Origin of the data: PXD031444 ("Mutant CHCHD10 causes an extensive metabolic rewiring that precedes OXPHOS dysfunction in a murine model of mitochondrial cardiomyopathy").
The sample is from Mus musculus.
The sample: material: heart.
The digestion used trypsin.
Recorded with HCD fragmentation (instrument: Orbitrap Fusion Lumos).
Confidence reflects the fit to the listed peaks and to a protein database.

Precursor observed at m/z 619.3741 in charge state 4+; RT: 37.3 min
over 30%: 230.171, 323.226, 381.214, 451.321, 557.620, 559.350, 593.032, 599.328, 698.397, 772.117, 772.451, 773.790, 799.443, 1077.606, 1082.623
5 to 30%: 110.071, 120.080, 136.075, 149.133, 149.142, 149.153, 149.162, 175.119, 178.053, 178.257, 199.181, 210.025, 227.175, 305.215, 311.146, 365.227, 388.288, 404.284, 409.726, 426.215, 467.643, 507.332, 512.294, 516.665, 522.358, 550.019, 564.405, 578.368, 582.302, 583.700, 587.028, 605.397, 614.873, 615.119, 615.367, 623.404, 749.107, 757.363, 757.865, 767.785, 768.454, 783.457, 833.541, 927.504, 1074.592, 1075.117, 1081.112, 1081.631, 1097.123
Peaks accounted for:
- y1, 175.119
- y4, 512.294
- y5, 599.328
- y6, 698.397
- y7, 799.443
- y8, 927.504
- b5+++, 467.643
- b6+++, 516.665
- b7+++, 559.350
- b8+++, 593.032
- y2-NH3, 311.146
- y5-NH3, 582.302
- p-H2O++++, 614.873
- p-NH3++++, 615.119
- imm H, 110.071
- imm F, 120.080
- intact tag, 305.215
- p-NH3++++ isotope, 615.367
Top hit: (+304.21)-K(+304.21)K(+304.21)GSSFQTVSALH(+15.99)R
Match probability: 75%
Neutral mass: 2473.467 Da